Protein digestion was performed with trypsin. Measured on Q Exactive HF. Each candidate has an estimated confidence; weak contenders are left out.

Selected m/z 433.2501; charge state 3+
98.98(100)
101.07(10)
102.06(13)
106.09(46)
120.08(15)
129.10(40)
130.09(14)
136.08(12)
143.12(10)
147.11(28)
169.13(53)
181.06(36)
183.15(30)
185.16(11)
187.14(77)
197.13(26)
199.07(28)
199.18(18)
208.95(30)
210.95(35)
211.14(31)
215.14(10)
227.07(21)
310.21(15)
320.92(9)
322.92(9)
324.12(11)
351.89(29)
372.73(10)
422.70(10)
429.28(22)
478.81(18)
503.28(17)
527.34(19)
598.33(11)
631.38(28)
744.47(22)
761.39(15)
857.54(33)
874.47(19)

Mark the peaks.
y1 +K at 147.11, y4 +NLE at 503.28, y5 +K at 631.38, y6 2+ +I at 372.73, y7 +L at 857.54, y7 2+ at 429.28, y8 2+ +V at 478.81, y9 2+ +P at 527.34, y9 3+ at 351.89, y1-H2O at 129.10, y1-NH3 at 130.09, b2-H2O at 227.07, b3-H2O at 324.12, a1 at 102.06, PVL internal at 310.21

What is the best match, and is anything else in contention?
EDPVLIKNLEK - very high